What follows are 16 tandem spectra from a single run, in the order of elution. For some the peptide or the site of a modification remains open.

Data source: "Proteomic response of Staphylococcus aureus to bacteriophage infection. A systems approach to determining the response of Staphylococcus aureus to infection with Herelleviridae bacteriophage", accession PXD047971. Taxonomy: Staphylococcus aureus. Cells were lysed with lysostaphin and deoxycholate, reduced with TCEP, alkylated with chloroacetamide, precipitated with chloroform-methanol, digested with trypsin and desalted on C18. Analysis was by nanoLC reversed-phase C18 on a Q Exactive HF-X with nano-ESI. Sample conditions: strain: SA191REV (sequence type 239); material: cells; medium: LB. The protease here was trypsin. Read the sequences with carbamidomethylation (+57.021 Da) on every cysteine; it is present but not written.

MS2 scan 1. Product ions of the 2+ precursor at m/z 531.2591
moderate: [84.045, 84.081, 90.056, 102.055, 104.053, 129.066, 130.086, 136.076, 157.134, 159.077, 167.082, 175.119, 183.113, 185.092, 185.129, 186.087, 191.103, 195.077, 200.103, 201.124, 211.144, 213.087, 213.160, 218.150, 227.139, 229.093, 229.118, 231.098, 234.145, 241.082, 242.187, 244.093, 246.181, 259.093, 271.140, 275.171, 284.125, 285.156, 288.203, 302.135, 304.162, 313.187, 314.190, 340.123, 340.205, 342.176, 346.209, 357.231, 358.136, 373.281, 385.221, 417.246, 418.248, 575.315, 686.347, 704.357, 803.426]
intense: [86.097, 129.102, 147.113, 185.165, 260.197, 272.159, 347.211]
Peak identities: 147.113 is y1, 234.145 is y2, 575.315 is y5, 704.357 is y6, 803.426 is y7, 259.093 is b2, 129.102 is y1-H2O, 130.086 is y1-NH3, 686.347 is y6-H2O, 241.082 is b2-H2O, 102.055 is a1, 231.098 is a2, 340.123 is internal-ENN-H2O, 342.176 is internal-NNL, 358.136 is internal-ENN, 84.045 is Imm-E-H2O, 84.081 is Imm-K-NH3, 86.097 is Imm-L/I
Proposed peptides:
- EEVENNLSK, probability 0.99
Formula: C43H72N12O19 | Monoisotopic mass: 1060.5037 Da | Explained intensity: 42% | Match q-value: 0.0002 | From protein: Uncharacterized protein SAV1226 (SAV1226, Q99UP2) | Neutral mass: 1060.504 Da

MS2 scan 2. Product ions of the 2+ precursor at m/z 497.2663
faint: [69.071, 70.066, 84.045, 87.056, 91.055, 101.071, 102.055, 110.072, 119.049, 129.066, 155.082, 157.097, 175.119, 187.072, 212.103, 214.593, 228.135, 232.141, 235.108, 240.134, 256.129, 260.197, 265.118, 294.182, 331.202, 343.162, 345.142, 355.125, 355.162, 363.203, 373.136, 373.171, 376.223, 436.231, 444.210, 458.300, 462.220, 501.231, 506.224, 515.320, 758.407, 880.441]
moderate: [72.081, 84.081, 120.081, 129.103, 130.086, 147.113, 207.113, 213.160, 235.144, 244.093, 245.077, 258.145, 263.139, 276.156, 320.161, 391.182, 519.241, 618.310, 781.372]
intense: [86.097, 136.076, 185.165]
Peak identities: 147.113 is y1, 276.156 is y2, 391.182 is y3, 462.220 is y4, 519.241 is y5, 618.310 is y6, 781.372 is y7, 880.441 is y8, 213.160 is b2, 376.223 is b3, 129.103 is y1-H2O, 130.086 is y1-NH3, 258.145 is y2-H2O, 373.171 is y3-H2O, 444.210 is y4-H2O, 501.231 is y5-H2O, 185.165 is a2, 101.071 is internal-GA-CO, 129.066 is internal-GA, 157.097 is internal-VG, 187.072 is internal-AD, 228.135 is internal-VGA, 235.144 is internal-VY-CO, 244.093 is internal-GAD, 245.077 is internal-DE, 263.139 is internal-VY, 320.161 is internal-YVG, 343.162 is internal-VGAD, 373.136 is internal-GADE, 72.081 is Imm-V, 84.045 is Imm-E-H2O, 84.081 is Imm-K-NH3, 86.097 is Imm-L/I, 102.055 is Imm-E, 136.076 is Imm-Y
Proposed peptides:
- IVYVGADEK, probability 0.99
Formula: C45H72N10O15 | Monoisotopic mass: 992.5179 Da | Explained intensity: 87% | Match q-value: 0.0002 | Neutral mass: 992.518 Da

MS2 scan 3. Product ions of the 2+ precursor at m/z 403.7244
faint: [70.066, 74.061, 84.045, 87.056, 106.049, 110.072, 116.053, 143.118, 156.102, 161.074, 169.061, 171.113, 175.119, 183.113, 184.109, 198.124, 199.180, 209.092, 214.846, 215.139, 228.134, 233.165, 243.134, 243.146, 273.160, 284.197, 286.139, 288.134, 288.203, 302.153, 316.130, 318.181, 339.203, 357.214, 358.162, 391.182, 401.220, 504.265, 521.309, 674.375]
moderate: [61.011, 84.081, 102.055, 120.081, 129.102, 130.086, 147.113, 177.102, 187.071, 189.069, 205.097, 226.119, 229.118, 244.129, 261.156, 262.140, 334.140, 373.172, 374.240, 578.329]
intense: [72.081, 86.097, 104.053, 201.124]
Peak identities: 147.113 is y1, 261.156 is y2, 374.240 is y3, 521.309 is y4, 578.329 is y5, 229.118 is b2, 286.139 is b3, 129.102 is y1-H2O, 130.086 is y1-NH3, 243.146 is y2-H2O, 244.129 is y2-NH3, 357.214 is y3-NH3, 201.124 is a2, 169.061 is internal-EG-H2O, 177.102 is internal-GF-CO, 187.071 is internal-EG, 205.097 is internal-GF, 228.134 is internal-LN, 316.130 is internal-EGF-H2O, 318.181 is internal-GFL, 334.140 is internal-EGF, 72.081 is Imm-V, 84.045 is Imm-E-H2O, 84.081 is Imm-K-NH3, 86.097 is Imm-L/I, 87.056 is Imm-N, 102.055 is Imm-E, 120.081 is Imm-F
Proposed peptides:
- VEGFLNK, probability 0.95
Formula: C37H59N9O11 | Monoisotopic mass: 805.4334 Da | Explained intensity: 74% | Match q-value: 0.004 | Neutral mass: 805.434 Da

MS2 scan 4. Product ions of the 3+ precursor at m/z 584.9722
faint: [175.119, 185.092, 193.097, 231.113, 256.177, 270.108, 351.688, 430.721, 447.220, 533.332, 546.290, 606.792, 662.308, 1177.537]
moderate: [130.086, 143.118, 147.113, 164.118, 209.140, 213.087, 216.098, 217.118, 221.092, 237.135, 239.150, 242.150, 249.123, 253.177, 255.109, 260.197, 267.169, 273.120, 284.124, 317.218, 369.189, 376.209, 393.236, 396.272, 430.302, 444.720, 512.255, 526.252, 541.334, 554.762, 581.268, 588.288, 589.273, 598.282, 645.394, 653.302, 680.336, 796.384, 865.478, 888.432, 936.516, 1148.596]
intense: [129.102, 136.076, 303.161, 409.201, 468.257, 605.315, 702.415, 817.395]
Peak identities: 147.113 is y1, 260.197 is y2, 317.218 is y3, 430.302 is y4, 645.394 is y6, 702.415 is y7, 865.478 is y8, 936.516 is y9, 1148.596 is y11, 237.135 is b2, 393.236 is b3, 605.315 is b5, 303.161 is b5++, 351.688 is b6++, 817.395 is b7, 409.201 is b7++, 888.432 is b8, 444.720 is b8++, 526.252 is b9++, 554.762 is b10++, 598.282 is b11++, 662.308 is b12++, 129.102 is y1-H2O, 130.086 is y1-NH3, 541.334 is y5-NH3, 376.209 is b3-NH3, 588.288 is b5-NH3, 1177.537 is b11-H2O, 589.273 is b11-H2O++, 653.302 is b12-H2O++, 209.140 is a2, 185.092 is internal-PD-CO, 193.097 is internal-YG-CO, 213.087 is internal-PD, 216.098 is internal-SQ, 221.092 is internal-YG, 242.150 is internal-QL, 255.109 is internal-GSQ-H2O, 256.177 is internal-VR, 273.120 is internal-GSQ, 284.124 is internal-PDA, 369.189 is internal-RPD, 468.257 is internal-VRPD, 136.076 is Imm-Y
Proposed peptides:
- HVRPDPDAYGSQLGLK, probability 0.99
Formula: C77H121N23O24 | Monoisotopic mass: 1751.8955 Da | Explained intensity: 86% | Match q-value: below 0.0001 | Neutral mass: 1751.895 Da

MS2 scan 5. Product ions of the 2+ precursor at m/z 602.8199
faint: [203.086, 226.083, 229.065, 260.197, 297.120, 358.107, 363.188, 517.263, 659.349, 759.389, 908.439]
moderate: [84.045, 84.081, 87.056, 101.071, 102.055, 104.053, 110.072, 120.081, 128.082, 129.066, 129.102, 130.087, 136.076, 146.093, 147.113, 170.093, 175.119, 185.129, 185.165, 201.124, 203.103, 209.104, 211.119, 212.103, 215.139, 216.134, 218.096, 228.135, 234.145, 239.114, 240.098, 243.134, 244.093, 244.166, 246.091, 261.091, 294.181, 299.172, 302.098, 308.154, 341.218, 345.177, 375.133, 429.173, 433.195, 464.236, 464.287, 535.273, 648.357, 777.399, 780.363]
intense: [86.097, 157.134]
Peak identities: 147.113 is y1, 294.181 is y2, 464.287 is y4, 129.102 is y1-H2O, 130.087 is y1-NH3, 239.114 is b2-H2O, 240.098 is b2-NH3, 780.363 is b7-H2O, 101.071 is a1, 299.172 is internal-QGI, 429.173 is internal-NEQG, 84.045 is Imm-E-H2O, 84.081 is Imm-K-NH3, 86.097 is Imm-L/I, 87.056 is Imm-N, 102.055 is Imm-E, 120.081 is Imm-F
Proposed peptides:
- QQLNEQGIFK, probability 0.90
Formula: C53H85N15O17 | Monoisotopic mass: 1203.6248 Da | Explained intensity: 44% | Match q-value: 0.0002 | From protein: Peptide methionine sulfoxide reductase MsrA 2 (msrA2, P65445) | Neutral mass: 1203.625 Da

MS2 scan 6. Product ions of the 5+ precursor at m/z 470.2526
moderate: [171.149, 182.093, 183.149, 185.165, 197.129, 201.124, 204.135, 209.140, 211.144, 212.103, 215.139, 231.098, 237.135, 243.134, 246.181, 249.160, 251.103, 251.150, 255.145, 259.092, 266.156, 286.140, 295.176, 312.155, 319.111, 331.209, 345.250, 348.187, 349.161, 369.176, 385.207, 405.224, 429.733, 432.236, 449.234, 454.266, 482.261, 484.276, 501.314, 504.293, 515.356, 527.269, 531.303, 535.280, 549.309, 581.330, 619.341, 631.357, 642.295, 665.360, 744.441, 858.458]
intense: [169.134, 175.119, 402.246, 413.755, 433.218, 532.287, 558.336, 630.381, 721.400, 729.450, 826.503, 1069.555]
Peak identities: 175.119 is y1, 331.209 is y3, 402.246 is y4, 501.314 is y5, 558.336 is y6, 721.400 is y7, 858.458 is y8, 429.733 is y8++, 1069.555 is y10, 535.280 is y10++, 549.309 is b5, 182.093 is b2-H2O, 295.176 is b3-H2O, 432.236 is b4-H2O, 433.218 is b4-NH3, 531.303 is b5-H2O, 532.287 is b5-NH3, 266.156 is b5-H2O++, 631.357 is b6-NH3, 744.441 is b7-NH3, 209.140 is internal-HV-CO, 212.103 is internal-PN, 215.139 is internal-IE-CO, 231.098 is internal-EE-CO, 237.135 is internal-HV, 243.134 is internal-IE, 251.150 is internal-IH, 259.092 is internal-EE, 349.161 is internal-PNH
Proposed peptides:
- QAIHVVIEEMKPNHYGVAGVR, probability 0.90
Formula: C104H167N31O29S | Monoisotopic mass: 2346.2267 Da | Explained intensity: 45% | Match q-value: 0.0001 | From protein: Probable tautomerase SAV1363 (SAV1363, P67526) | Neutral mass: 2346.227 Da

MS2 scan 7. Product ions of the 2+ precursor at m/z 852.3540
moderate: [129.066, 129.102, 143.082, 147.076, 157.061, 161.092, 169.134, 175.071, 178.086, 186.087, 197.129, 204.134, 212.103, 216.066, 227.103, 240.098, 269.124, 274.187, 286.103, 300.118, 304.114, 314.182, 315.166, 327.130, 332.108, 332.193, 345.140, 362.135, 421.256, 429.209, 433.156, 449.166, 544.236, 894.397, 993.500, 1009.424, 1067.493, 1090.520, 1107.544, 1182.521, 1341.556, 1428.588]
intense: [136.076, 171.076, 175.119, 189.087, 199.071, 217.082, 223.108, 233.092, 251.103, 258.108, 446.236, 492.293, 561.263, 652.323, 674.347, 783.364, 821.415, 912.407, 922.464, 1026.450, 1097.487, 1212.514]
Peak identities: 175.119 is y1, 274.187 is y2, 421.256 is y3, 492.293 is y4, 652.323 is y5, 783.364 is y6, 912.407 is y7, 1026.450 is y8, 1097.487 is y9, 1212.514 is y10, 1341.556 is y11, 1428.588 is y12, 175.071 is b2, 894.397 is y7-H2O, 1009.424 is y8-NH3, 157.061 is b2-H2O, 258.108 is b3-H2O, 345.140 is b4-H2O, 147.076 is a2, 332.108 is internal-SED, 433.156 is internal-TSED
Proposed peptides:
- SSTSEDANEMCAFVR, probability 0.99
Formula: C67H106N20O28S2 | Monoisotopic mass: 1702.6927 Da | Explained intensity: 41% | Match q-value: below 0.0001 | Neutral mass: 1702.693 Da

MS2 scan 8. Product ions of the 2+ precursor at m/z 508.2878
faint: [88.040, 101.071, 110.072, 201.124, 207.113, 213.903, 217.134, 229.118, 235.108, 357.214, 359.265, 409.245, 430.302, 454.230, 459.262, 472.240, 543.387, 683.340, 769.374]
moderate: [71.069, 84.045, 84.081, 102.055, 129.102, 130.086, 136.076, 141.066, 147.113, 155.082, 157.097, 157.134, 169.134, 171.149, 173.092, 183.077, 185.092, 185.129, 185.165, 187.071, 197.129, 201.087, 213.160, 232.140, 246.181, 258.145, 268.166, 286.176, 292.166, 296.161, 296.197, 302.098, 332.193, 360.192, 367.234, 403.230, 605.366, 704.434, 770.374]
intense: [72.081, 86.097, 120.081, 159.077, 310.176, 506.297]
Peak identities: 147.113 is y1, 229.118 is b2, 129.102 is y1-H2O, 130.086 is y1-NH3, 258.145 is y2-H2O, 201.124 is a2, 72.081 is Imm-V, 84.045 is Imm-E-H2O, 84.081 is Imm-K-NH3, 86.097 is Imm-L/I, 88.040 is Imm-D, 102.055 is Imm-E
Proposed peptides:
- LDIVIADEK, probability 0.85
- other, probability 0.15
Formula: C45H78N10O16 | Monoisotopic mass: 1014.5597 Da | Explained intensity: 30% | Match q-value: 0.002 | Neutral mass: 1014.561 Da

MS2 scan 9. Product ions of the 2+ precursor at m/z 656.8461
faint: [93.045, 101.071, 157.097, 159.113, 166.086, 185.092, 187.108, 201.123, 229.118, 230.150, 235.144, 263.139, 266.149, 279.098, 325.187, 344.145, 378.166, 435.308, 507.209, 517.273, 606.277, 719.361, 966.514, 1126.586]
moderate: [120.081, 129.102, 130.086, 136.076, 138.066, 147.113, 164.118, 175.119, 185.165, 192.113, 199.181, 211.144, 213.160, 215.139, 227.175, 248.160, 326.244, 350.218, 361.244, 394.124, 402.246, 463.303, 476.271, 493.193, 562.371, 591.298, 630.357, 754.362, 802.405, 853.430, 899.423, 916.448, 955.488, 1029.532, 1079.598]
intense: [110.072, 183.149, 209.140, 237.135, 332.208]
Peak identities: 175.119 is y1, 402.246 is y4, 517.273 is y5, 630.357 is y6, 802.405 is y8, 916.448 is y9, 1029.532 is y10, 1126.586 is y11, 187.108 is b2, 899.423 is y9-NH3, 266.149 is b3-H2O, 159.113 is a2
Proposed peptides:
- VSPINGDLDGLGR, probability 0.90
Formula: C55H93N17O20 | Monoisotopic mass: 1311.6783 Da | Explained intensity: 14% | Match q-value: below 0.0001 | Neutral mass: 1311.678 Da

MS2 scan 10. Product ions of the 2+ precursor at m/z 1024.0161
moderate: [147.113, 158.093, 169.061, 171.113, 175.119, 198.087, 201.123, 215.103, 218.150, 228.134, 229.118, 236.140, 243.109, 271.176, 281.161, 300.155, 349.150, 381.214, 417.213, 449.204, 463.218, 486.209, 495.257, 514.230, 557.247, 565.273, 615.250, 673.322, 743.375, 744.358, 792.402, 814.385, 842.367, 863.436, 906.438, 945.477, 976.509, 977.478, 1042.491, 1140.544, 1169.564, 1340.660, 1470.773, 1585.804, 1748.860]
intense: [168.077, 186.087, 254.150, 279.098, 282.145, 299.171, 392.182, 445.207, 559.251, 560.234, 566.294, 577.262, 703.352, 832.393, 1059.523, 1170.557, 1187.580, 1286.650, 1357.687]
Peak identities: 147.113 is y1, 218.150 is y2, 381.214 is y3, 495.257 is y4, 566.294 is y5, 703.352 is y6, 832.393 is y7, 945.477 is y8, 1059.523 is y9, 1187.580 is y10, 1286.650 is y11, 1357.687 is y12, 1470.773 is y13, 1585.804 is y14, 1748.860 is y15, 186.087 is b2, 299.171 is b3, 577.262 is b5, 201.123 is y2-NH3, 814.385 is y7-H2O, 1042.491 is y9-NH3, 1169.564 is y10-H2O, 1170.557 is y10-NH3, 1340.660 is y12-NH3, 168.077 is b2-H2O, 169.061 is b2-NH3, 281.161 is b3-H2O, 282.145 is b3-NH3, 445.207 is b4-NH3, 559.251 is b5-H2O, 560.234 is b5-NH3, 673.322 is b6-NH3, 743.375 is b7-H2O, 744.358 is b7-NH3, 906.438 is b16-H2O++, 158.093 is a2, 271.176 is a3, 171.113 is internal-GI, 228.134 is internal-VQ, 229.118 is internal-DI, 243.109 is internal-QN, 279.098 is internal-YD, 300.155 is internal-DIA, 349.150 is internal-ANY, 392.182 is internal-IYD, 449.204 is internal-GIYD, 463.218 is internal-YDIA, 486.209 is internal-HANY
Proposed peptides:
- QGIYDIAVQNIEHANYAK, probability 0.99
Formula: C91H139N25O29 | Monoisotopic mass: 2046.0171 Da | Explained intensity: 85% | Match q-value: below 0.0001 | From protein: Probable glycine dehydrogenase (decarboxylating) subunit 1 (gcvPA, P64217) | Neutral mass: 2046.018 Da

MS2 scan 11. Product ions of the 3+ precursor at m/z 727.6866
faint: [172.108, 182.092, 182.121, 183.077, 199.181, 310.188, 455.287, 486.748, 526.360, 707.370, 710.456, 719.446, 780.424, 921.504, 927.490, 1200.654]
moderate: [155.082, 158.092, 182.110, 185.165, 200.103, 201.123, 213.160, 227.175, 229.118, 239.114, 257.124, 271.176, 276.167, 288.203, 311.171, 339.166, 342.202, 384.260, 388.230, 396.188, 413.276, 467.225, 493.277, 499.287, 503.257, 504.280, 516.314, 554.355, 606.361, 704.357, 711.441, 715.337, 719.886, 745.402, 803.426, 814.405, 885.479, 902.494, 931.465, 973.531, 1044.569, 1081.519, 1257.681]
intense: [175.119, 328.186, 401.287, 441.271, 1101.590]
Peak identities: 175.119 is y1, 388.230 is y4, 503.257 is y5, 715.337 is y7, 814.405 is y8, 927.490 is y9, 158.092 is y1-NH3
Proposed peptides:
- QLATNEGYETFIVPDDVGGR, probability 0.85
- QALTNEGYETFIVPDDVGGR, probability 0.05
The order of two neighbouring residues is in doubt.
Formula: C95H145N25O34 | Monoisotopic mass: 2180.0386 Da | Explained intensity: 15% | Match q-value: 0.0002 | From protein: Glucose-6-phosphate isomerase (pgi, P64194) | Neutral mass: 2180.038 Da

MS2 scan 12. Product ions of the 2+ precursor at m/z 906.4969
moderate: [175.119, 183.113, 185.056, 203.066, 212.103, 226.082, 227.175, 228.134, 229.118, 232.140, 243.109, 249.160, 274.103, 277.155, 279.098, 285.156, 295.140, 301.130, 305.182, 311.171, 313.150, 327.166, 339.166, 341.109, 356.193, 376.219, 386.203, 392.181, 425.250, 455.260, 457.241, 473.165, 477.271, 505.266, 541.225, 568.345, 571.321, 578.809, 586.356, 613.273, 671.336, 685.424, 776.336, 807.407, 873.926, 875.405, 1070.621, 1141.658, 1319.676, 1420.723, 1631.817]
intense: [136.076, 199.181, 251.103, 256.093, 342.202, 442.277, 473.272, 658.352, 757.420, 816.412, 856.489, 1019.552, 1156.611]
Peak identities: 305.182 is y3, 376.219 is y4, 473.272 is y5, 586.356 is y6, 685.424 is y7, 1070.621 is y11, 1141.658 is y12, 203.066 is b2, 274.103 is b3, 671.336 is b7, 455.260 is y5-H2O, 568.345 is y6-H2O, 185.056 is b2-H2O, 256.093 is b3-H2O, 541.225 is b6-NH3, 285.156 is internal-IGN, 327.166 is internal-PAGT, 356.193 is internal-AIGN, 386.203 is internal-GTNI
Proposed peptides:
- DSAIGNLAGTNIVLPAGTK, probability 0.50
- DSAIGNIAGTNIVLPAGTK, probability 0.50
The I/L forms fit the peaks equally well.
Neutral mass: 1810.979 Da

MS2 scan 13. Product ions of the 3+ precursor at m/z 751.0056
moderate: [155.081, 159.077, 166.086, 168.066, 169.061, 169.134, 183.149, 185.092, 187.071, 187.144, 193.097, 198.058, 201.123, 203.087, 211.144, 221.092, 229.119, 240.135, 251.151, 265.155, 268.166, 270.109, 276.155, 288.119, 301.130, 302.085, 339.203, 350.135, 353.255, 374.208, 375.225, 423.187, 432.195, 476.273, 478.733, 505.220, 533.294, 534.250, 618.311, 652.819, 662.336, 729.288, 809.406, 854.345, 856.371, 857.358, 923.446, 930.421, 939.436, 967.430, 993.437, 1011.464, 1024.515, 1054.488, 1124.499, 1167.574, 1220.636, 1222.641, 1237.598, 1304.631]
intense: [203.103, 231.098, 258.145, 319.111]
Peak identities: 276.155 is y2, 375.225 is y3, 476.273 is y4, 533.294 is y5, 662.336 is y6, 809.406 is y7, 923.446 is y8, 1054.488 is y9, 1167.574 is y10, 1304.631 is y11, 652.819 is y11++, 231.098 is b2, 288.119 is b3, 258.145 is y2-H2O, 270.109 is b3-H2O, 203.103 is a2, 350.135 is internal-EGY, 505.220 is internal-GFYH
Proposed peptides:
- TEGYEGFYHLMNFEGTVEK, probability 0.99
Formula: C102H143N23O33S | Monoisotopic mass: 2249.9939 Da | Explained intensity: 42% | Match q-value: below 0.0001 | From protein: Peptidase T (pepT, P65805) | Neutral mass: 2249.995 Da

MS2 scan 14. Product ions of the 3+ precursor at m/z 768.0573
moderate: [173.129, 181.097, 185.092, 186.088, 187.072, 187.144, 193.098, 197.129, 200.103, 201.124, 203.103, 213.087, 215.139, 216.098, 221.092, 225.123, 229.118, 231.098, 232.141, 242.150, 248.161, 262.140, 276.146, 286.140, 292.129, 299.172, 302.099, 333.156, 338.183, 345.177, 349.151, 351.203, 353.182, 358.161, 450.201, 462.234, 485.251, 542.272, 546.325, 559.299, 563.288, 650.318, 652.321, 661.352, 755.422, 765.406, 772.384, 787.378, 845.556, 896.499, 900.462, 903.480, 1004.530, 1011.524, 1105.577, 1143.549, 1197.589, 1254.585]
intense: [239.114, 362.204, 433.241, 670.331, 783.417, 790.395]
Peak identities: 248.161 is y2, 362.204 is y3, 433.241 is y4, 546.325 is y5, 661.352 is y6, 790.395 is y7, 903.480 is y8, 1004.530 is y9, 1105.577 is y10, 239.114 is b2, 338.183 is b3, 485.251 is b4, 542.272 is b5, 670.331 is b6, 783.417 is b7, 896.499 is b8, 1011.524 is b9, 1197.589 is b11, 345.177 is y3-NH3, 772.384 is y7-H2O, 900.462 is y17-H2O++, 652.321 is b6-H2O, 765.406 is b7-H2O, 755.422 is a7, 173.129 is internal-TV-CO, 185.092 is internal-TT-H2O, 186.088 is internal-GQ, 187.072 is internal-GE, 187.144 is internal-TL-CO, 197.129 is internal-TL-H2O, 201.124 is internal-TV, 203.103 is internal-TT, 213.087 is internal-ET-H2O, 215.139 is internal-TL, 216.098 is internal-NT, 229.118 is internal-ID, 231.098 is internal-ET, 242.150 is internal-QI, 286.140 is internal-IDG, 299.172 is internal-GQI, 302.099 is internal-DGE, 333.156 is internal-FGQ, 358.161 is internal-LED
Proposed peptides:
- HTVFGQIIDGETTLEDIANTK, probability 0.99
Formula: C100H160N26O36 | Monoisotopic mass: 2301.1489 Da | Explained intensity: 74% | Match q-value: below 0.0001 | From protein: Putative peptidyl-prolyl cis-trans isomerase (SAV0954, Q99VD4) | Neutral mass: 2301.150 Da

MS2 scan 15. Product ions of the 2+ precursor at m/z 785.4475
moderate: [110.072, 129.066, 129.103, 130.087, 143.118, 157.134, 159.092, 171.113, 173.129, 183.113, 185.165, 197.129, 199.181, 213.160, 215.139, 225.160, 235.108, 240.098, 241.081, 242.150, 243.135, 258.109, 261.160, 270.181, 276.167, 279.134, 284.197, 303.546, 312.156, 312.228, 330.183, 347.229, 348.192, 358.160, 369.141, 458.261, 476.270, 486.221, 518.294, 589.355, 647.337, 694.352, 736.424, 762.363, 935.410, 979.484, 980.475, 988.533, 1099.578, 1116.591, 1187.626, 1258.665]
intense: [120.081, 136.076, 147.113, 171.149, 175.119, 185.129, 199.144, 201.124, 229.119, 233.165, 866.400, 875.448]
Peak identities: 175.119 is y1, 276.167 is y2, 518.294 is y4, 647.337 is y5, 762.363 is y6, 875.448 is y7, 988.533 is y8, 1116.591 is y9, 1187.626 is y10, 1258.665 is y11, 199.144 is b2, 312.228 is b3, 171.149 is a2, 284.197 is internal-VLA, 358.160 is internal-LDE
Proposed peptides:
- VVLAAQILDELETR, probability 0.99
Formula: C69H120N18O23 | Monoisotopic mass: 1568.8774 Da | Explained intensity: 28% | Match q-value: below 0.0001 | Neutral mass: 1568.880 Da
Likely co-fragmented peptide: ALGFSSDQEIVDLLGDNEYLR, 3+, precursor 785.39. Ions: 185.129 is b2, 242.150 is b3, 694.352 is y5, 866.400 is y7, 935.410 is b9, 979.484 is y8

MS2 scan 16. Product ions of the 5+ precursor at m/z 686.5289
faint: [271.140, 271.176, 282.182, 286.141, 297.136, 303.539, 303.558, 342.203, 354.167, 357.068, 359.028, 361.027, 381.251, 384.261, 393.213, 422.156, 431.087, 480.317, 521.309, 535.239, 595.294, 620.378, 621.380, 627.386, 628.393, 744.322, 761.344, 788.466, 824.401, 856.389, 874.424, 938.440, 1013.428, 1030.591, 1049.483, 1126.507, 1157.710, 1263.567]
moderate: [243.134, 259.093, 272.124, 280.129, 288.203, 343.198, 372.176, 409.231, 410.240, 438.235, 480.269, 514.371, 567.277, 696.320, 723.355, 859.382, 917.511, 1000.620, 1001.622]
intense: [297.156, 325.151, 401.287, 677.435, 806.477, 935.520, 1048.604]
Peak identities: 409.231 is y3, 480.269 is y4, 595.294 is y5, 723.355 is y6, 824.401 is y7, 938.440 is y8, 761.344 is b7, 874.424 is b8, 1049.483 is y9-NH3, 744.322 is b7-NH3
Proposed peptides:
- VLNDDFGLVEGLMTTIHAYTGDQNTQDAPHR, probability 0.90
Formula: C147H226N42O51S | Monoisotopic mass: 3427.6103 Da | Explained intensity: 6% | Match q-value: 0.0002 | Neutral mass: 3427.608 Da
Likely co-fragmented peptide: NVGVPALVVFLNK, 2+, precursor 685.41. Ions: 271.140 is b3, 521.309 is y4, 620.378 is y5, 1000.620 is y9